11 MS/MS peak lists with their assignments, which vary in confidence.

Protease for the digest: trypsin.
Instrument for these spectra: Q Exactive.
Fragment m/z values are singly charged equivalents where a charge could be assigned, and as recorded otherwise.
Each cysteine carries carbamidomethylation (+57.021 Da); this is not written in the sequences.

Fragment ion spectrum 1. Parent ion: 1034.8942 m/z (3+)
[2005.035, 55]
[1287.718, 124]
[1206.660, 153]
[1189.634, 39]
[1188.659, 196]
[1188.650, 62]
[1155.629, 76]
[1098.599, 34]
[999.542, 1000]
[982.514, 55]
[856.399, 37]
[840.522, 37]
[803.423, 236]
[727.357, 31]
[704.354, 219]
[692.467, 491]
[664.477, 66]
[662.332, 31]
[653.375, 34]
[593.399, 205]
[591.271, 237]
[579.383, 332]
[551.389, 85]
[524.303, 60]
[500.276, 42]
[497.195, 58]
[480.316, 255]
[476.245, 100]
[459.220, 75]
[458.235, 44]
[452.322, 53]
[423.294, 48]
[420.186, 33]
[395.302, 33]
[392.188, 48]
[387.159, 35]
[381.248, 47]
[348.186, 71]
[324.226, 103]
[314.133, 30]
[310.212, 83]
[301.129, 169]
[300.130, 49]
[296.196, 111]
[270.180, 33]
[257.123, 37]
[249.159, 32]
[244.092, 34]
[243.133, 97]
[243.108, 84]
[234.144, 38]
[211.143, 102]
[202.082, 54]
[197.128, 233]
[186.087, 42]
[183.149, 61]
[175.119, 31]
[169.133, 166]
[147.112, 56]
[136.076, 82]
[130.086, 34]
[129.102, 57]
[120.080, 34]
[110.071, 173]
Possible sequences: {"VPLLGVIPESNSVLEASNQGVPVVLDQNSK": "99%"}
Mods: none; Mass error: -0.0 ppm
Matched peaks: 147.112 = y1, 234.144 = y2, 348.186 = y3, 476.245 = y4, 591.271 = y5, 704.354 = y6, 803.423 = y7, 999.542 = y9, 500.276 = y9^2, 1098.599 = y10, 1155.629 = y11, 197.128 = b2, 310.212 = b3, 423.294 = b4, 480.316 = b5, 579.383 = b6, 692.467 = b7, 1206.660 = b12, 2005.035 = b20, 129.102 = y1-H2O, 130.086 = y1-NH3, 458.235 = y4-H2O, 459.220 = y4-NH3, 982.514 = y9-NH3, 1188.659 = b12-H2O, 1189.634 = b12-NH3, 1287.718 = b13-H2O, 169.133 = a2, 395.302 = a4, 452.322 = a5, 551.389 = a6, 664.477 = a7, 183.149 = int PL-CO, 186.087 = int QG, 202.082 = int SN, 211.143 = int PL, 243.108 = int NQ, 243.133 = int LE, 244.092 = int DQ, 270.180 = int LGV, 296.196 = int VPV, 300.130 = int NQG, 314.133 = int PES, 324.226 = int PLL, 381.248 = int PLLG, 387.159 = int SNQG, 524.303 = int PVVLD, 593.399 = int PLLGVI

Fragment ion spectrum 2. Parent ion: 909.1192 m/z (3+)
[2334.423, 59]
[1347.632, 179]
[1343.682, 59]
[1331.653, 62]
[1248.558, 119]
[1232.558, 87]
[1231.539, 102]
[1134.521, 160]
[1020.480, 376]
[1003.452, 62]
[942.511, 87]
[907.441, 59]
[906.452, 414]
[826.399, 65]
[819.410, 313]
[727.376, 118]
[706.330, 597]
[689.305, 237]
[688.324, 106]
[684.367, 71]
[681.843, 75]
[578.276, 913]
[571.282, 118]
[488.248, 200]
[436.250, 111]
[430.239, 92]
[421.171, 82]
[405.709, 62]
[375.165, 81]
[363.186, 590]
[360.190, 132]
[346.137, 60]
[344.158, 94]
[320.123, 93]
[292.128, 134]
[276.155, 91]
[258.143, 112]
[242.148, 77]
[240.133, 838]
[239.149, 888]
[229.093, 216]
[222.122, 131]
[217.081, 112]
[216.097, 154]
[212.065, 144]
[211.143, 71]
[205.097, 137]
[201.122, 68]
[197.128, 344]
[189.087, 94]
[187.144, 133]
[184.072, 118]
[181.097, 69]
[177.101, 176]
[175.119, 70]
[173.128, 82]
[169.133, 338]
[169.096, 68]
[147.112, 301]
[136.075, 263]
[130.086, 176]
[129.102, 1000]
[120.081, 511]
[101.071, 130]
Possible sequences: {"QKPVYQTLGFDTVNNNSIQSQSEK": "90%"}
Mods: none; Mass error: +0.1 ppm
Matched peaks: 147.112 = y1, 276.155 = y2, 363.186 = y3, 578.276 = y5, 706.330 = y6, 819.410 = y7, 906.452 = y8, 1020.480 = y9, 1134.521 = y10, 1248.558 = y11, 1347.632 = y12, 129.102 = y1-H2O, 130.086 = y1-NH3, 258.143 = y2-H2O, 688.324 = y6-H2O, 689.305 = y6-NH3, 1003.452 = y9-NH3, 1231.539 = y11-NH3, 239.149 = b2-H2O, 240.133 = b2-NH3, 120.081 = b2-H2O^2, 169.096 = b3-NH3^2, 436.250 = b4-NH3, 727.376 = b6-NH3, 101.071 = a1, 169.133 = int PV-CO, 173.128 = int TV-CO, 177.101 = int GF-CO, 189.087 = int DT-CO, 197.128 = int PV, 201.122 = int TV, 205.097 = int GF, 216.097 = int QS, 217.081 = int DT, 229.093 = int NN, 242.148 = int IQ, 292.128 = int YQ, 320.123 = int GFD, 360.190 = int PVY, 421.171 = int GFDT, 488.248 = int PVYQ, 136.075 = imm. Y

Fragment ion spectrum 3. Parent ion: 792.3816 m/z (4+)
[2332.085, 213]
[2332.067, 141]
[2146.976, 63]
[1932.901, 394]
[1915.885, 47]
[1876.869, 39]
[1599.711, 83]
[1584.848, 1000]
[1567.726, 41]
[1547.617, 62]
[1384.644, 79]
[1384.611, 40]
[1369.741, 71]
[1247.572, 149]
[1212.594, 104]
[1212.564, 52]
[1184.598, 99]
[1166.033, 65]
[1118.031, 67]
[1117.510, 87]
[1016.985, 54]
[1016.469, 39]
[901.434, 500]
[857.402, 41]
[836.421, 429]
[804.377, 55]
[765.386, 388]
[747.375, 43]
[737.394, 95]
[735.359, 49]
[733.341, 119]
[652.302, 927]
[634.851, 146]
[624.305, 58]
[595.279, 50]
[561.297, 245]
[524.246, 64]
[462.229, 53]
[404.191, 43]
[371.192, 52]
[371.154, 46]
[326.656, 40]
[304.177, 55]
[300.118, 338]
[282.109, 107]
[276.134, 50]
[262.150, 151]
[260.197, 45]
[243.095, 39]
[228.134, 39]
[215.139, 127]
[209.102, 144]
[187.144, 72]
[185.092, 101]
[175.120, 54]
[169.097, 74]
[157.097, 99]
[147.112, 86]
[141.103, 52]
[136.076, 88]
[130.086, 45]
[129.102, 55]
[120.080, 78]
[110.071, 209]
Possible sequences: {"HALSDAGIAPSDVGYINTHGTSTPAGDVAESR": "99%"}
Mods: none; Mass error: +0.3 ppm
Matched peaks: 175.120 = y1, 262.150 = y2, 462.229 = y4, 561.297 = y5, 733.341 = y7, 804.377 = y8, 901.434 = y9, 1247.572 = y13, 624.305 = y13^2, 1384.644 = y14, 1599.711 = y16, 1932.901 = y19, 2146.976 = y21, 1117.510 = y22^2, 1166.033 = y23^2, 209.102 = b2, 524.246 = b5, 595.279 = b6, 652.302 = b7, 326.656 = b7^2, 765.386 = b8, 836.421 = b9, 1915.885 = y19-NH3, 304.177 = b3-H2O, 747.375 = b8-H2O, 737.394 = a8, 129.102 = int VG-CO, 141.103 = int AP-CO, 157.097 = int VG, 169.097 = int AP, 185.092 = int PS, 228.134 = int IN, 282.109 = int PSD-H2O, 300.118 = int PSD, 371.154 = int APSD, 110.071 = imm. H, 136.076 = imm. Y

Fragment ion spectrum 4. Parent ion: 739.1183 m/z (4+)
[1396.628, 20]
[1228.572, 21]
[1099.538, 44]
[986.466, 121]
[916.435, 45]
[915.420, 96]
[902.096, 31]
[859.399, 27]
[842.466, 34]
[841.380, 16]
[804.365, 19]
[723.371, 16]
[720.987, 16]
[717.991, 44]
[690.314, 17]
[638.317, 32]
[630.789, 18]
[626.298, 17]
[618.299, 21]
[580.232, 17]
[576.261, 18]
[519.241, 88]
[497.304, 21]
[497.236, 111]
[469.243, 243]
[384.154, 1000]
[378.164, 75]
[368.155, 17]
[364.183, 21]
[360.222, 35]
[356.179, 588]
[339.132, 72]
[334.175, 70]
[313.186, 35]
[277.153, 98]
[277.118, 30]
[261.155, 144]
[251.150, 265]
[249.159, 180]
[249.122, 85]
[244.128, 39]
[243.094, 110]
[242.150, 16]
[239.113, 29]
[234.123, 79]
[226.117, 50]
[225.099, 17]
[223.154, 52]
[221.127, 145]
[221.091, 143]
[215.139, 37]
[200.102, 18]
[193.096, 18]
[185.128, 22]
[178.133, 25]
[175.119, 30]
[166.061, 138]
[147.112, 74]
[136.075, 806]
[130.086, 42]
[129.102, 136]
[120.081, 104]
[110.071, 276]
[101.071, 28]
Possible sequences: {"IHHTEHLADSHLMM[+15.9949]HFNTIQALVNK": "30%", "IHHTEHLADSHLM[+15.9949]MHFNTIQALVNK": "25%"}
Too few site-determining ions to place the modification firmly.
Matched peaks under the best match: 147.112 = y1, 261.155 = y2, 360.222 = y3, 251.150 = b2, 618.299 = b5, 129.102 = y1-H2O, 130.086 = y1-NH3, 244.128 = y2-NH3, 630.789 = b11-H2O^2, 223.154 = a2, 101.071 = imm. Q, 110.071 = imm. H, 120.081 = imm. F

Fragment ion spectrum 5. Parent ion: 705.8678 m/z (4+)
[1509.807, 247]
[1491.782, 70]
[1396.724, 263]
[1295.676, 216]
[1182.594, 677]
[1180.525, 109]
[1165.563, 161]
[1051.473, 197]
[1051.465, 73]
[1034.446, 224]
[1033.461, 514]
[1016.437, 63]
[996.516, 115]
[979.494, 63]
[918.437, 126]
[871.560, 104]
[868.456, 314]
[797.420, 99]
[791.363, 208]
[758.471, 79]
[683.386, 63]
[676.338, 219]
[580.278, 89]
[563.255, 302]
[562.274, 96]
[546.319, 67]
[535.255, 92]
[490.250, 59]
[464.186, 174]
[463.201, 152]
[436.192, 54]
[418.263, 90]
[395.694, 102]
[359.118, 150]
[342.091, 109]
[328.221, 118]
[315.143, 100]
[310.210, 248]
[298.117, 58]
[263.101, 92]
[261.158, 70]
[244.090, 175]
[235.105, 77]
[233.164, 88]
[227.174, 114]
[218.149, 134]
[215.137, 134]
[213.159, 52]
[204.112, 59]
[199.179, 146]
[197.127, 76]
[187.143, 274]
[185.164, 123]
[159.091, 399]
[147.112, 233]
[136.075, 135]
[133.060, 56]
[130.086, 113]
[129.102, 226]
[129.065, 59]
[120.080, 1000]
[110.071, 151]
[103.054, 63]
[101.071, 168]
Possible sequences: {"QQSHVIDQDFLLTIWQANHQSLAK": "99%"}
Mods: none; Mass error: +2.3 ppm
Matched peaks: 147.112 = y1, 218.149 = y2, 418.263 = y4, 546.319 = y5, 797.420 = y7, 868.456 = y8, 996.516 = y9, 1182.594 = y10, 1295.676 = y11, 1396.724 = y12, 1509.807 = y13, 580.278 = b5, 1051.473 = b9, 129.102 = y1-H2O, 130.086 = y1-NH3, 979.494 = y9-NH3, 490.250 = y9-NH3^2, 1165.563 = y10-NH3, 463.201 = b4-H2O, 464.186 = b4-NH3, 562.274 = b5-H2O, 563.255 = b5-NH3, 676.338 = b6-NH3, 791.363 = b7-NH3, 395.694 = b7-H2O^2, 918.437 = b8-H2O, 1033.461 = b9-H2O, 1034.446 = b9-NH3, 1180.525 = b10-H2O, 101.071 = a1, 185.164 = int VI-CO, 187.143 = int LT-CO, 197.127 = int LT-H2O, 199.179 = int LL-CO, 213.159 = int VI, 215.137 = int LT, 227.174 = int LL, 233.164 = int FL-CO, 235.105 = int DF-CO, 244.090 = int DQ, 261.158 = int FL, 263.101 = int DF, 310.210 = int LLT-H2O, 315.143 = int WQ, 328.221 = int LLT, 359.118 = int DQD, 110.071 = imm. H, 120.080 = imm. F, 159.091 = imm. W

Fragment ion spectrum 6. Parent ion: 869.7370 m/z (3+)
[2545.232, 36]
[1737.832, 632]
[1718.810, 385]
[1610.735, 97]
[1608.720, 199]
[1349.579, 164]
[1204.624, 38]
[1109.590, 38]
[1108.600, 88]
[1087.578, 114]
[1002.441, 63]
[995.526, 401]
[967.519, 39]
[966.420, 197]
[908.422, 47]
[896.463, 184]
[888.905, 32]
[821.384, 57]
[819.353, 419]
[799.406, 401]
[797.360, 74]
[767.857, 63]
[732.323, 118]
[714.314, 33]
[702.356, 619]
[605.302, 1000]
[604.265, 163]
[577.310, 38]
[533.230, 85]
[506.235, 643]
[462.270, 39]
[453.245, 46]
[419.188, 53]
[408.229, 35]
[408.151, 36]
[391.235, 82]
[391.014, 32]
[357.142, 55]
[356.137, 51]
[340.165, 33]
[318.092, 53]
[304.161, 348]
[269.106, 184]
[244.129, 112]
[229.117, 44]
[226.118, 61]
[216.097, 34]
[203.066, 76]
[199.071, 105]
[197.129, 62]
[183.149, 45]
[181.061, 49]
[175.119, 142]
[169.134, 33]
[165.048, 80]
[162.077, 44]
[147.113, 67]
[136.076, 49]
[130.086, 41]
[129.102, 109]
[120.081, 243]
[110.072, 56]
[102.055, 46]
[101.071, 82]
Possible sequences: {"RSYDIPPPVIADDSDFSQANDER": "90%"}
Mods: none; Mass error: +0.3 ppm
Matched peaks: 175.119 = y1, 304.161 = y2, 419.188 = y3, 533.230 = y4, 604.265 = y5, 732.323 = y6, 819.353 = y7, 966.420 = y8, 821.384 = b15^2, 714.314 = y6-H2O, 318.092 = int DDS, 391.235 = int PPPV, 101.071 = imm. Q, 102.055 = imm. E, 120.081 = imm. F, 136.076 = imm. Y

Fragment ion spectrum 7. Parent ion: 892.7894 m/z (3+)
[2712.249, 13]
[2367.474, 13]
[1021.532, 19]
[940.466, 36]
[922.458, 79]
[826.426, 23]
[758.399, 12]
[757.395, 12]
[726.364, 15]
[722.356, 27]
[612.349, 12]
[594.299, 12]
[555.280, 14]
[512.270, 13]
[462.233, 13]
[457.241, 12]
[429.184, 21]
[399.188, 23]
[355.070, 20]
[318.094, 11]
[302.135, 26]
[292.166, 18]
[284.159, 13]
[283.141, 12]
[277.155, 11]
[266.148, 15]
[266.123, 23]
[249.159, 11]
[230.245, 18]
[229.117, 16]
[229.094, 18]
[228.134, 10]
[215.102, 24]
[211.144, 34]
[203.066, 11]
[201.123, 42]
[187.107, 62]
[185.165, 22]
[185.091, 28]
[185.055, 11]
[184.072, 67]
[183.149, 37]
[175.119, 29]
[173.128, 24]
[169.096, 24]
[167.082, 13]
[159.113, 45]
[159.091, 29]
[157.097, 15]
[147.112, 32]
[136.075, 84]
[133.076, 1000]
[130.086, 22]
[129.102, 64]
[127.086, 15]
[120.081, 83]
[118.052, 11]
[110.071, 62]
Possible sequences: {"LPSVDVTNNVSVDSDLVTVGAHYKF": "90%"}
Mods: none; Mass error: +0.8 ppm
Matched peaks: 457.241 = y3, 594.299 = y4, 722.356 = y6, 1021.532 = y9, 726.364 = y13^2, 211.144 = b2, 512.270 = b5, 826.426 = b8, 940.466 = b9, 277.155 = y2-NH3, 922.458 = b9-H2O, 183.149 = a2, 228.134 = int VGA, 266.123 = int GAH, 266.148 = int PSV-H2O, 284.159 = int PSV, 302.135 = int SVD, 399.188 = int PSVD, 429.184 = int GAHY, 110.071 = imm. H, 120.081 = imm. F, 136.075 = imm. Y

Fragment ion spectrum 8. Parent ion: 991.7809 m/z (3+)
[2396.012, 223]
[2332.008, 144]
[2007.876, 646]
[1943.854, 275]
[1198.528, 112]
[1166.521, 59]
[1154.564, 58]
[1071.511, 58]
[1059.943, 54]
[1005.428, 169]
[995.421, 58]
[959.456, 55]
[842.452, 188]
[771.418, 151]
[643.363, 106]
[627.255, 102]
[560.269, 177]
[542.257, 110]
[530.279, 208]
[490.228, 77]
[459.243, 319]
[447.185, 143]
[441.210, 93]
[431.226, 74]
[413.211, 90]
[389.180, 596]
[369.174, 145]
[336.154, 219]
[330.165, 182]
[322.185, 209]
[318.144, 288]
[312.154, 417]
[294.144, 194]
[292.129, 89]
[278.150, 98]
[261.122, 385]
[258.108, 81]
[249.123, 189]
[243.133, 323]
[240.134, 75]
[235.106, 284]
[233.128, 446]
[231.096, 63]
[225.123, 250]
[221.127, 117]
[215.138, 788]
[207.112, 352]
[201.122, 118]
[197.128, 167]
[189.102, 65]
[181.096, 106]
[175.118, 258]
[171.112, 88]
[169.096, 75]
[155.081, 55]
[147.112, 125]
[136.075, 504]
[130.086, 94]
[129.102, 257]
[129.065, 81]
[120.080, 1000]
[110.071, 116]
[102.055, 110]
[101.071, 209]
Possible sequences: {"ELSFTPYQPAAEEEYM[+15.9949]NDAQLAHFR": "90%"}
Mods: oxidation on M16; Mass error: -2.6 ppm
Matched peaks: 175.118 = y1, 322.185 = y2, 459.243 = y3, 530.279 = y4, 643.363 = y5, 771.418 = y6, 842.452 = y7, 2007.876 = y17, 1198.528 = y20^2, 243.133 = b2, 330.165 = b3, 1154.564 = y10-CH4SO, 1059.943 = y18-NH3^2, 1166.521 = y20-CH4SO^2, 225.123 = b2-H2O, 312.154 = b3-H2O, 560.269 = b5-H2O, 102.055 = a1, 215.138 = a2, 169.096 = int PA, 201.122 = int LS, 207.112 = int SF-CO, 221.127 = int FT-CO, 233.128 = int PY-CO, 235.106 = int SF, 240.134 = int PAA, 249.123 = int FT, 261.122 = int PY, 292.129 = int YQ, 318.144 = int SFT-H2O, 336.154 = int SFT, 369.174 = int PAAE, 389.180 = int PYQ, 490.228 = int TPYQ, 627.255 = int PAAEEE, 101.071 = imm. Q, 110.071 = imm. H, 120.080 = imm. F, 136.075 = imm. Y

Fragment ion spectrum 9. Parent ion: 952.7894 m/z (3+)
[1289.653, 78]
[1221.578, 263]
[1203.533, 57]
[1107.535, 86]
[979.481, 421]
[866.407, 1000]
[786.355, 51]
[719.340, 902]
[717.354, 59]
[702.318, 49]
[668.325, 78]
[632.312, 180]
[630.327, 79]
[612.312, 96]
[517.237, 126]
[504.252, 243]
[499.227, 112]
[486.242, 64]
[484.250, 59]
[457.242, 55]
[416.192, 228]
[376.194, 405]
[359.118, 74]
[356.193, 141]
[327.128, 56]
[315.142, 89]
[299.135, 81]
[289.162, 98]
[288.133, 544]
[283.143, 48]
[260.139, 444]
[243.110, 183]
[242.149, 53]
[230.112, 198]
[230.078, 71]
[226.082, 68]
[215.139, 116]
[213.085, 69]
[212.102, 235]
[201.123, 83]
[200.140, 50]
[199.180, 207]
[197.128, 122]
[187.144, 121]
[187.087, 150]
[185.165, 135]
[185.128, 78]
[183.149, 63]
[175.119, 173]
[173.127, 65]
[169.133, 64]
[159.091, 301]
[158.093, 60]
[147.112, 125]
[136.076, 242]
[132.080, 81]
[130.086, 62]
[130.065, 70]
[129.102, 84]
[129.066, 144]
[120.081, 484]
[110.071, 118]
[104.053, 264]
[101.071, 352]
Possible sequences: {"TWQTLSTQADSMATLNQLFSQQSNR": "99%"}
Mods: none; Mass error: -1.6 ppm
Matched peaks: 175.119 = y1, 289.162 = y2, 376.194 = y3, 504.252 = y4, 632.312 = y5, 719.340 = y6, 866.407 = y7, 979.481 = y8, 1107.535 = y9, 1221.578 = y10, 288.133 = b2, 416.192 = b3, 517.237 = b4, 630.327 = b5, 717.354 = b6, 158.093 = y1-NH3, 486.242 = y4-H2O, 702.318 = y6-NH3, 499.227 = b4-H2O, 612.312 = b5-H2O, 260.139 = a2, 173.127 = int LS-CO, 187.144 = int TL-CO, 197.128 = int TL-H2O, 201.123 = int LS, 212.102 = int QT-H2O, 215.139 = int TL, 230.112 = int QT, 242.149 = int QL, 243.110 = int NQ, 315.142 = int WQ, 356.193 = int LNQ, 457.242 = int TLNQ, 101.071 = imm. Q, 104.053 = imm. M, 120.081 = imm. F, 159.091 = imm. W

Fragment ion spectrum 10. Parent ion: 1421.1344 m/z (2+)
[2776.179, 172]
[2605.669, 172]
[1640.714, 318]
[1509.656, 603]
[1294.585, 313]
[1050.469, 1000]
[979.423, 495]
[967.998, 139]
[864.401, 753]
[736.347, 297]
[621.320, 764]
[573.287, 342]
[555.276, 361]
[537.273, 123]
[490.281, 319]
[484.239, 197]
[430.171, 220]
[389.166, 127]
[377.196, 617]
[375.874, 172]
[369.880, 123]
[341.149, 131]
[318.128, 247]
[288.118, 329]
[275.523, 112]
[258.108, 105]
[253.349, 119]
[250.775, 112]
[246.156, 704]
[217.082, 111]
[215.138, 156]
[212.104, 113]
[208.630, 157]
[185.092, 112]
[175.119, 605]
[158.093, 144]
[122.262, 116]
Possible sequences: {"LTTDAAQANEWMSQMLADQDMLMAR": "99%"}
Mods: none; Mass error: -2.1 ppm
Matched peaks: 175.119 = y1, 246.156 = y2, 377.196 = y3, 490.281 = y4, 621.320 = y5, 736.347 = y6, 864.401 = y7, 979.423 = y8, 1050.469 = y9, 1294.585 = y11, 1640.714 = y14, 215.138 = b2, 573.287 = b6, 158.093 = y1-NH3, 484.239 = b5-H2O, 555.276 = b6-H2O, 217.082 = int TD, 258.108 = int DAA, 288.118 = int TDA, 318.128 = int WM, 389.166 = int TTDA, 430.171 = int NEW

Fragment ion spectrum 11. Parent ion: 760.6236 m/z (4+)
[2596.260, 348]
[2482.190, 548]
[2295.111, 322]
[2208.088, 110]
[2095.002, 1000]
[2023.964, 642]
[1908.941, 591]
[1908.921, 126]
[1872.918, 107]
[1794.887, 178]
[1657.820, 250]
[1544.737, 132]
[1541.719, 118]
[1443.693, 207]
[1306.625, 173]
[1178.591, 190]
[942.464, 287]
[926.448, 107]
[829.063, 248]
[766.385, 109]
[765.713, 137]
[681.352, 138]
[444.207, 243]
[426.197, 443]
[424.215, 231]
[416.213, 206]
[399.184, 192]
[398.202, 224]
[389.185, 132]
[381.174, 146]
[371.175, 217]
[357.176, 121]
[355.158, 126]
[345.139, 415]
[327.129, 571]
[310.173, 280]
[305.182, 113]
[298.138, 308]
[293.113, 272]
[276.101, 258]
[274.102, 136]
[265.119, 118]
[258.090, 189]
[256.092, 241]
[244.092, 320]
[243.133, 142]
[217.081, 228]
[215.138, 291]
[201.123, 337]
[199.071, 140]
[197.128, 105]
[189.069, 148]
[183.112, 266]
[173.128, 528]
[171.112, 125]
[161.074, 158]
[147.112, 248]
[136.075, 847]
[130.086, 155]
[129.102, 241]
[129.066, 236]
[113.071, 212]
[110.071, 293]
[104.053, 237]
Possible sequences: {"AGDTVLGMSLADGGHLTHGAHVNFSGINYK": "99%"}
Mods: none; Mass error: -0.5 ppm
Matched peaks: 147.112 = y1, 310.173 = y2, 424.215 = y3, 681.352 = y6, 942.464 = y8, 1178.591 = y10, 1443.693 = y13, 1544.737 = y14, 1657.820 = y15, 1794.887 = y16, 1908.941 = y18, 2023.964 = y19, 2095.002 = y20, 2208.088 = y21, 2295.111 = y22, 765.713 = y22^3, 2596.260 = y25, 129.066 = b2, 244.092 = b3, 345.139 = b4, 444.207 = b5, 129.102 = y1-H2O, 130.086 = y1-NH3, 327.129 = b4-H2O, 426.197 = b5-H2O, 416.213 = a5, 161.074 = int GM-CO, 171.112 = int LG, 173.128 = int TV-CO, 183.112 = int TV-H2O, 189.069 = int GM, 197.128 = int LT-H2O, 199.071 = int DT-H2O, 201.123 = int TV, 215.138 = int LT, 217.081 = int DT, 256.092 = int GDT-H2O, 258.090 = int GMS-H2O, 274.102 = int GDT, 276.101 = int GMS, 357.176 = int LADG, 389.185 = int LGMS, 104.053 = imm. M, 110.071 = imm. H, 136.075 = imm. Y